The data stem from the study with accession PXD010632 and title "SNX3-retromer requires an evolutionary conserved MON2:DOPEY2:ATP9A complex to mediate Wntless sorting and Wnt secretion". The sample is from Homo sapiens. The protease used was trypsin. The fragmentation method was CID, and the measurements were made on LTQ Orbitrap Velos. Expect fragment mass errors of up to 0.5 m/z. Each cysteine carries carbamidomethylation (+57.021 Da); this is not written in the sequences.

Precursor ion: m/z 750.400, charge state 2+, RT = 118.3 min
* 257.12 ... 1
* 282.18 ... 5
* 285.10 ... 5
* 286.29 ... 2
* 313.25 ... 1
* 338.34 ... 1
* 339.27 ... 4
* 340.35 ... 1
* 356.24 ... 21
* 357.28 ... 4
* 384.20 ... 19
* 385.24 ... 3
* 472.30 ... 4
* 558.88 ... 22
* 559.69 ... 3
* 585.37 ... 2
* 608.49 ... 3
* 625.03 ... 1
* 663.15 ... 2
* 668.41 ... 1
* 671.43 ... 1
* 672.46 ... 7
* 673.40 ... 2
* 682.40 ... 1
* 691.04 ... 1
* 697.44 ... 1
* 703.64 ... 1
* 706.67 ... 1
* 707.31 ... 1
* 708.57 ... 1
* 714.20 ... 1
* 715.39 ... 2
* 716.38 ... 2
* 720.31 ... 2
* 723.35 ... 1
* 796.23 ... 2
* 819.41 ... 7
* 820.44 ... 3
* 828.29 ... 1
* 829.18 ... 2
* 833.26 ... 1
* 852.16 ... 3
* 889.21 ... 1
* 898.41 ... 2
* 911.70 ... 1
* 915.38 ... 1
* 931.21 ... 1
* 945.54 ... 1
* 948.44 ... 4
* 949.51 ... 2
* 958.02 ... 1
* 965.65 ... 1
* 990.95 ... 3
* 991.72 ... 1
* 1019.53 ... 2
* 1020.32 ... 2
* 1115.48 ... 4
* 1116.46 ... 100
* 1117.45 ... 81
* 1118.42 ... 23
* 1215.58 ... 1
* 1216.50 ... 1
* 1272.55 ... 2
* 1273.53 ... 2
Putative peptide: GVAGVPAEFSIWTR(+10) (0.99)
Modifications: a heavy SILAC label on R14; Molecular formula: C63[13C]6H104N14[15N]4O19; Calculated monoisotopic mass: 1498.7808 Da; Cleavages seen: 6 of 13; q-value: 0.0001; Source protein: Filamin-C (FLNC, Q14315); Protein's organism: Homo sapiens; Order not shown by the fragments: G1-A3, P6-A7, F9-I11, W12-R14
Peaks accounted for:
472.30 → y3+ +WTR(+10)
819.41 → y6+ +FSI
948.44 → y7+ +E
1116.46 → y9+ +PA
558.88 → y9++
608.49 → y10++ +V
1272.55 → y11+ +G
285.10 → b4+
384.20 → b5+ +V
356.24 → a5+
385.24 → b5+ isotope
820.44 → y6+ isotope
949.51 → y7+ isotope
1117.45 → y9+ isotope